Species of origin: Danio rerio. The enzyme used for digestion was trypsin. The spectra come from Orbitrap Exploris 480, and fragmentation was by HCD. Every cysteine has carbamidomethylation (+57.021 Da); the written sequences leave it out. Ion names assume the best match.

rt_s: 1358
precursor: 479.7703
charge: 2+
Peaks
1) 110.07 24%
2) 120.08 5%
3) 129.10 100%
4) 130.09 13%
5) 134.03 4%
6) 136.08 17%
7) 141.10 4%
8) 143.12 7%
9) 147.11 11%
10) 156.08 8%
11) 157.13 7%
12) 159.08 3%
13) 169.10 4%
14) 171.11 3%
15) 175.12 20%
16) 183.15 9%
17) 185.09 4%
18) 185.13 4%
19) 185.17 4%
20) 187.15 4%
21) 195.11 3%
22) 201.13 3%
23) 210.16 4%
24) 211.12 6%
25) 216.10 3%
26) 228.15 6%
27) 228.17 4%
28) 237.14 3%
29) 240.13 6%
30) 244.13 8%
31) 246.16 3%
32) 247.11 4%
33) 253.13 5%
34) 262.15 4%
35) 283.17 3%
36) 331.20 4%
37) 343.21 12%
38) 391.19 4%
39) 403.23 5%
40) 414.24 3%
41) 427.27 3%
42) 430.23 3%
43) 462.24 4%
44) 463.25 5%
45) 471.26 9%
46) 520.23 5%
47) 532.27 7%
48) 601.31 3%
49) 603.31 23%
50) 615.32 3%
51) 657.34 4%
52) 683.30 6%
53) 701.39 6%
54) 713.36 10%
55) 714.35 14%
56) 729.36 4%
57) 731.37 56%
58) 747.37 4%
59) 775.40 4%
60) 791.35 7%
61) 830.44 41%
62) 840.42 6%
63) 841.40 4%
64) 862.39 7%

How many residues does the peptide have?
It contains 8 residues.

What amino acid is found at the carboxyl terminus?
Arginine, R.

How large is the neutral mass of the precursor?
Multiplying (m/z − 1.00728) by 2 gives a neutral mass of 957.526 Da.

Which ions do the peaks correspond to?
y6 at 731.37, y7 at 830.44, y5 at 603.31, y1 at 175.12, y6-NH3 at 714.35, y6-H2O at 713.36, precursor-NH3++ at 471.26, y4 at 532.27, y3 at 403.23, b2-H2O at 210.16, b2 at 228.17, b4 at 427.27

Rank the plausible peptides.
KVQAEIDR
ID confidence: very high

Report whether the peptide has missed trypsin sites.
1, on the C-terminal side of K1.

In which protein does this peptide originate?
Cytochrome P450, family 2, subfamily AD, polypeptide 3 (cyp2ad3, Q5TZ78), residues 327 to 334 (shared; other genes: 1).

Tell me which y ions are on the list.
y1, y3, y4, y5, y6 and y7.